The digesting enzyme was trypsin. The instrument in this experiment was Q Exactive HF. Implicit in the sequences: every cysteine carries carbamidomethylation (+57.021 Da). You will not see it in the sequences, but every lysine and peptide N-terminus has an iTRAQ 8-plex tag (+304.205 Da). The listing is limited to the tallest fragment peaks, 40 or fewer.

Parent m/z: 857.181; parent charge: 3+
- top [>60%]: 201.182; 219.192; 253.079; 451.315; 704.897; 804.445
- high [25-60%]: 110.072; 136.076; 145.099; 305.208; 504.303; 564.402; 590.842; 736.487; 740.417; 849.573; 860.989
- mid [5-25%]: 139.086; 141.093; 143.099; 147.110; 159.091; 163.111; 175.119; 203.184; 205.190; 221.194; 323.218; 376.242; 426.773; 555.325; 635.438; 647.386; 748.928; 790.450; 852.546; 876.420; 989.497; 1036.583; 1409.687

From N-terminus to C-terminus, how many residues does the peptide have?
It has 15 residues.

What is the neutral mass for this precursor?
Result 2568.521 Da; calc: (m/z − 1.00728) × 3.

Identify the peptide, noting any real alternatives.
KDQEALDAQLITAIK
Chance of being right: 99%

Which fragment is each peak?
y1 +K at 451.315, y2 +I at 564.402, y3 +A at 635.438, y4 +T at 736.487, y5 +I at 849.573, b2 +KD at 852.546, b2^2 at 426.773, b4^2 +QE at 555.325, b5^2 +A at 590.842, b6^2 +L at 647.386, b7^2 +D at 704.897, b8^2 +A at 740.417, b9^2 +Q at 804.445, b10^2 +L at 860.989

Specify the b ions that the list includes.
b2, b4, b5, b6, b7, b8, b9 and b10.

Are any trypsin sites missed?
The count is 1, after K1.

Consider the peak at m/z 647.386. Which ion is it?
m/z 647.386 is labelled b6^2, which refers to the first 6 residues (KDQEAL), charge 2+.

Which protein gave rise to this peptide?
Large ribosomal subunit protein eL6 (C7M84_020586, A0A423SBM6), residues 431 to 445 (not unique: other genes encoding it, 1).